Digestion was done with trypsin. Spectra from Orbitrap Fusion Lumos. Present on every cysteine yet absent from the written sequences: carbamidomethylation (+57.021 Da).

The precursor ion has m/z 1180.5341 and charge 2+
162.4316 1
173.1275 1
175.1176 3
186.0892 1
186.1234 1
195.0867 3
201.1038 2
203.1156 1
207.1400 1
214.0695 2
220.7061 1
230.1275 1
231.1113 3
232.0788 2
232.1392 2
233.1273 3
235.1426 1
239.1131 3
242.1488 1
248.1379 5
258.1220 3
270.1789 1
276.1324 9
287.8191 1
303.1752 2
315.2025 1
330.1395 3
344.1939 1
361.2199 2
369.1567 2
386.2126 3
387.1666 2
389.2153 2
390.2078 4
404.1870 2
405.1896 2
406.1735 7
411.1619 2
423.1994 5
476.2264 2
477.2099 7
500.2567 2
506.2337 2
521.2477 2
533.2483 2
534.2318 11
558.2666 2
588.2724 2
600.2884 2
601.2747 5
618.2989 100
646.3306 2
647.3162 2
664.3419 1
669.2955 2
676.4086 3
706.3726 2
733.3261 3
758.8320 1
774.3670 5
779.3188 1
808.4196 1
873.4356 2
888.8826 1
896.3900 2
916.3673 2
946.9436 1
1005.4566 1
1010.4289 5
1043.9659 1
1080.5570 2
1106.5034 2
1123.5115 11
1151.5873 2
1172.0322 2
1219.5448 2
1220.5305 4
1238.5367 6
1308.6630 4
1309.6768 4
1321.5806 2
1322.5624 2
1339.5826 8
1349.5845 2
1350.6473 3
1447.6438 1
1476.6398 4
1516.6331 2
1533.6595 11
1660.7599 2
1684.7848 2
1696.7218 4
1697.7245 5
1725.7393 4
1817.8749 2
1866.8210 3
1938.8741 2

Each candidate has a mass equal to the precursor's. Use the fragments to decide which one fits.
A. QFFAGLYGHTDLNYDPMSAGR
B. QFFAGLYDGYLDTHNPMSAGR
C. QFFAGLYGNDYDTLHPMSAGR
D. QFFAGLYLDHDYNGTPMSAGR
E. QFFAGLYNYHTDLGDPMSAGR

Option A. Matched b and y ions: 20 for A, 12 for B, 13 for C, 12 for D and 13 for E.

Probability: 0.99
Explained peaks: 175.1176 (y1), 195.0867 (internal GH), 232.1392 (y2), 239.1131 (internal HT), 242.1488 (internal AGL), 248.1379 (a2), 258.1220 (b2-18), 276.1324 (b2), 303.1752 (y3), 387.1666 (internal PMSA), 389.2153 (internal FAGL), 390.2078 (y4), 405.1896 (b3-18), 406.1735 (b3-17), 411.1619 (internal GHTD), 423.1994 (b3), 476.2264 (b4-18), 477.2099 (b4-17), 521.2477 (y5), 533.2483 (b5-18), 534.2318 (b5-17), 600.2884 (y6-18), 601.2747 (y6-17), 618.2989 (y6), 646.3306 (b6-18), 647.3162 (b6-17), 664.3419 (b6), 733.3261 (y7), 758.8320 (y14-17^2), 896.3900 (y8), 1010.4289 (y9), 1123.5115 (y10), 1172.0322 (p-17^2), 1219.5448 (b11-18), 1220.5305 (b11-17), 1238.5367 (y11), 1321.5806 (y12-18), 1322.5624 (y12-17), 1339.5826 (y12), 1350.6473 (b12), 1447.6438 (b13-17), 1476.6398 (y13), 1516.6331 (y14-17), 1533.6595 (y14), 1696.7218 (y15), 1697.7245 (y15 iso1), 1725.7393 (b15-17), 1866.8210 (y17)